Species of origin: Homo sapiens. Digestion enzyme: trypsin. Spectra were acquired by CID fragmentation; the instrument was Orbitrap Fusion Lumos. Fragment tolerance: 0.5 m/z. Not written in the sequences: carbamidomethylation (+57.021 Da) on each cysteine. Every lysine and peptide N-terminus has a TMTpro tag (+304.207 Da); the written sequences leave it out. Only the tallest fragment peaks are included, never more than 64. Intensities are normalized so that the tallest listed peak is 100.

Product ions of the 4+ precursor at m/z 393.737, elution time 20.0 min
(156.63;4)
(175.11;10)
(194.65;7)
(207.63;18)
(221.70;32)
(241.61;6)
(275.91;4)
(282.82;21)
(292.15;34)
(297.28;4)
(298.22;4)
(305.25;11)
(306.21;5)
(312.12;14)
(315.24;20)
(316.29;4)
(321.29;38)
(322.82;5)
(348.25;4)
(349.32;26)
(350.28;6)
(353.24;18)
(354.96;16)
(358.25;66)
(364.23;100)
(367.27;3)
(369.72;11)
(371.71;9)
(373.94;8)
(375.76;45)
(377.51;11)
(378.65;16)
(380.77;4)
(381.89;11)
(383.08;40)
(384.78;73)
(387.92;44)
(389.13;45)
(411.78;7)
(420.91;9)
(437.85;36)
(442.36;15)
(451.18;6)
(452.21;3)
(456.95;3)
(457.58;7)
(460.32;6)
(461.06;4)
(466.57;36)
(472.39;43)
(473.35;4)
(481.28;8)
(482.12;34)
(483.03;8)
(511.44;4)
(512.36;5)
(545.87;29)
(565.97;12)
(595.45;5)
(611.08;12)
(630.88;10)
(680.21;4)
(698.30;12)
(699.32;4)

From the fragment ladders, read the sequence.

Precursor m/z 393.737 at 4+ works out to 1570.919 Da neutral mass.

The y series is read from the C-terminus and starts from water plus a proton (19.018):
y1 175.11: +156.09 = R
y2 312.12: +137.01 = H
y3 383.08: +70.96 = A
y4 482.12: +99.04 = V
y5 611.08: +128.96 = E
y6 698.30: +87.22 = S
Delta (MH+ - last y): 873.63 = tentatively H + K(+304.21), after taking off the terminal +304.21, order unknown

Together the steps give (873.63 Da)SEVAHR, with each open stretch written as its mass.

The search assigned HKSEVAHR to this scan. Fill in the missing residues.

873.63: [TMTpro]-HK[TMTpro], 873.568 by calculation
Total: 1570.919 Da calculated, 1570.919 Da from the precursor.

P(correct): 99%
Peak assignments: 175.11 (y1), 221.70 (b1++), 241.61 (y4++), 312.12 (y2), 364.23 (b4+++), 383.08 (y3), 437.85 (b2++), 442.36 (b1), 466.57 (b7+++), 481.28 (b3++), 482.12 (y4), 483.03 (y4 iso1), 545.87 (b4++), 565.97 (y7++), 595.45 (b5++), 611.08 (y5), 630.88 (b6++), 698.30 (y6)